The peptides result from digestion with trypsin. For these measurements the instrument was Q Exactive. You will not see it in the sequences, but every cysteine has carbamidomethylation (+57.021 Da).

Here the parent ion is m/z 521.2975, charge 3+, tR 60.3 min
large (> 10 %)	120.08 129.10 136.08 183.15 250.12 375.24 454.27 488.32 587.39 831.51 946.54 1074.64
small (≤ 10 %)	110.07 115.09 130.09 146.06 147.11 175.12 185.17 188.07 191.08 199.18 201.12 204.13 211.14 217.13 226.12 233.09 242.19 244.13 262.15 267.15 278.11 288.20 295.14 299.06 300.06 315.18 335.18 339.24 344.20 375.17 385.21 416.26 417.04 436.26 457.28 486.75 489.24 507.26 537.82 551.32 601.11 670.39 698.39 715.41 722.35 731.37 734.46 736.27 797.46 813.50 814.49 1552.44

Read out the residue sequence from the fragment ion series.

Charge 3+ and m/z 521.2975 put the neutral mass of the precursor at 1560.871 Da.

y series, read from the C-terminus, beginning at water plus a proton (19.018):
y1 175.12: +156.10 = R
y2 262.15: +87.03 = S
y3 375.24: +113.09 = L/I
y4 488.32: +113.08 = L/I
y5 587.39: +99.07 = V
y6 734.46: +147.07 = F
y7 831.51: +97.05 = P
y8 946.54: +115.03 = D
y9 1074.64: +128.10 = K
What remains between the final y ion and the whole peptide (MH+)? 487.24 = a gap, left open

b fragments, read from the N-terminus, starting with one proton (1.007):
b2 278.11: +277.10 = possibly N + Y (order not shown)
b3 375.17: +97.06 = P
b(n) 731.37: +356.20 = a gap, left open

b 375.17 plus y 1074.64 differs from the neutral mass plus two protons by 113.08 = L/I

Putting the steps together: {277.10}PLKDPFVLLSR. This is not a full sequence. Any L could be I.

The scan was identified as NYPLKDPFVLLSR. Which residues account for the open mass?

- NY: calculated 277.106, observed 277.10
The whole peptide comes to 1560.866 Da, against 1560.871 measured.

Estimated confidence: 99%
Assignments: 120.08 -> imm(F), 136.08 -> imm(Y), 175.12 -> y1, 183.15 -> int(PL-CO), 201.12 -> int(LS), 211.14 -> int(PL), 242.19 -> int(LK), 244.13 -> int(KD), 250.12 -> a2, 262.15 -> y2, 278.11 -> b2, 339.24 -> int(PLK), 344.20 -> int(PFV), 375.17 -> b3, 375.24 -> y3, 416.26 -> y7^2+, 454.27 -> int(PLKD), 457.28 -> int(PFVL), 488.32 -> y4, 537.82 -> y9^2+, 551.32 -> int(PLKDP), 587.39 -> y5, 698.39 -> int(PLKDPF), 715.41 -> y12-H2O^2+, 731.37 -> b6, 734.46 -> y6, 813.50 -> y7-H2O, 814.49 -> y7-NH3, 831.51 -> y7, 946.54 -> y8, 1074.64 -> y9